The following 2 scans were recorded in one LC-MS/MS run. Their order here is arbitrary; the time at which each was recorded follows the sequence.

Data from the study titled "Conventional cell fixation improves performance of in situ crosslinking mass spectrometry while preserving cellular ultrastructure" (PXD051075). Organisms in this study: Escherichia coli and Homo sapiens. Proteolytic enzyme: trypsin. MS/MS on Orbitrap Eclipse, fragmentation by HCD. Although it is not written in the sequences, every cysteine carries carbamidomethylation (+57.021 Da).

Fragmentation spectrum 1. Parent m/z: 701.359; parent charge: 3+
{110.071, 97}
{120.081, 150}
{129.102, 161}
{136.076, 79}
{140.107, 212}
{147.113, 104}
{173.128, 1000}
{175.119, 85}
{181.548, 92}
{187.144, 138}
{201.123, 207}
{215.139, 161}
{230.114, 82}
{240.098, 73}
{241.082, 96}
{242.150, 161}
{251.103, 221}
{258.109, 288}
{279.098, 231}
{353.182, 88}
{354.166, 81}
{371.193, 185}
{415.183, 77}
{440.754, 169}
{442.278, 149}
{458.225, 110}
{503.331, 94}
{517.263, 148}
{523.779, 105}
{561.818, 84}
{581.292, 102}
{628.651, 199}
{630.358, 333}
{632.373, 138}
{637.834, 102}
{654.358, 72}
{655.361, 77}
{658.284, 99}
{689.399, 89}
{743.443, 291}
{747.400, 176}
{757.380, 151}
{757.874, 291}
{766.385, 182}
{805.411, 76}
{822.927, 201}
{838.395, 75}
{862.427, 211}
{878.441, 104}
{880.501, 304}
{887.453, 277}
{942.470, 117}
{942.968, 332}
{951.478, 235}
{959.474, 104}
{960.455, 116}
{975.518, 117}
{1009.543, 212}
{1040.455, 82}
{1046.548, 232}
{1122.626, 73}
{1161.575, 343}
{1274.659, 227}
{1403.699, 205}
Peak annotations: 173.128 -> a(2) | 1161.575 -> y(9) | 942.968 -> y(15)-NH3^2 | 757.874 -> y(12)-NH3^2 | 258.109 -> QE internal | 887.453 -> y(14)^2 | 951.478 -> y(15)^2 | 1046.548 -> y(8) | 1274.659 -> y(10) | 862.427 -> y(7) | 201.123 -> b(2) | 1403.699 -> y(11) | 822.927 -> y(13)^2 | 371.193 -> IQE internal | 766.385 -> y(12)^2 | 747.400 -> y(6) | 242.150 -> IQ internal | 129.102 -> y(1)-H2O | 757.380 -> y(12)-H2O^2 | 632.373 -> y(5) | 942.470 -> y(15)-H2O^2 | 458.225 -> b(4) | 523.779 -> y(8)^2 | 147.113 -> y(1) | 878.441 -> y(14)-H2O^2 | 581.292 -> y(9)^2 | 637.834 -> y(10)^2 | 503.331 -> y(4) | 353.182 -> IQE-H2O internal | 230.114 -> QE-CO internal | 415.183 -> DK[Propionyl]D internal | 240.098 -> QE-H2O internal
Assignment: SIQEIQELDK[Propionyl]DDESLRK
Confidence in the match: probable
Lower-ranked matches: none close
Elution time: 95.6 minutes

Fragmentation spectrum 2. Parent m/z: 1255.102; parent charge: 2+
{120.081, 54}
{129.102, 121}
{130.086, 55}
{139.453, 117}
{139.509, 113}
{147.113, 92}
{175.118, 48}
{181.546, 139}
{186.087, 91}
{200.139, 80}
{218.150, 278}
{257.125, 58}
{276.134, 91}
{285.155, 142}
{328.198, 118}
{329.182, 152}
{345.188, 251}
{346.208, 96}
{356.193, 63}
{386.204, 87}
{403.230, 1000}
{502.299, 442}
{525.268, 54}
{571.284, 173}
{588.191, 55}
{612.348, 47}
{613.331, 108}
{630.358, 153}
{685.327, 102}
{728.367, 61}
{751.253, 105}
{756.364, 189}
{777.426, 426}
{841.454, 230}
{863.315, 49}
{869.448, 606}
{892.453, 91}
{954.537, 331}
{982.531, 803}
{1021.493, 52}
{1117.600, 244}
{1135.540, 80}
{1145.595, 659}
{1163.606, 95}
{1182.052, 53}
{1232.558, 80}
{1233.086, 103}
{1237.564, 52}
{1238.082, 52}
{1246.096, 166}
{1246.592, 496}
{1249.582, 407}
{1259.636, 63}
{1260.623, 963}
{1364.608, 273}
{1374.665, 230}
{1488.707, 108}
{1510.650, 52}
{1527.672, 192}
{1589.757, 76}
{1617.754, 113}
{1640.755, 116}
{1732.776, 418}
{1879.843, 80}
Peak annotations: 403.230 -> y(4) | 1260.623 -> b(11) | 982.531 -> b(9) | 1145.595 -> b(10) | 869.448 -> b(8) | 1246.592 -> precursor-NH3^2 | 502.299 -> y(5) | 777.426 -> y(7) | 1732.776 -> b(15) | 1249.582 -> y(11) | 954.537 -> a(9) | 218.150 -> y(2) | 1364.608 -> y(12) | 345.188 -> b(3) | 1117.600 -> a(10) | 1374.665 -> b(12) | 841.454 -> a(8) | 1527.672 -> y(13) | 756.364 -> b(7) | 571.284 -> b(5) | 1246.096 -> precursor-H2O^2 | 630.358 -> y(6) | 329.182 -> y(3)-NH3 | 285.155 -> QVG internal | 129.102 -> y(1)-H2O | 328.198 -> y(3)-H2O | 1640.755 -> y(14) | 1617.754 -> b(14) | 613.331 -> y(6)-NH3 | 1488.707 -> b(13) | 685.327 -> b(6) | 346.208 -> y(3) | 147.113 -> y(1) | 186.087 -> NA internal | 892.453 -> y(8) | 276.134 -> FQ internal | 386.204 -> y(4)-NH3 | 1879.843 -> b(16) | 1232.558 -> y(11)-NH3 | 200.139 -> y(2)-H2O | 1135.540 -> y(10) | 1589.757 -> a(14) | 356.193 -> VGQA internal | 728.367 -> a(7) | 257.125 -> GQA internal | 130.086 -> y(1)-NH3 | 120.081 -> imm(F) | 525.268 -> PENAI internal | 1182.052 -> b(21)^2 | 1021.493 -> y(9) | 1510.650 -> y(13)-NH3
Assignment: TSRPENAIIYN[Deamidated]NNEDFQVGQAK
Confidence in the match: confident
Lower-ranked matches: none close
Elution time: 87.2 minutes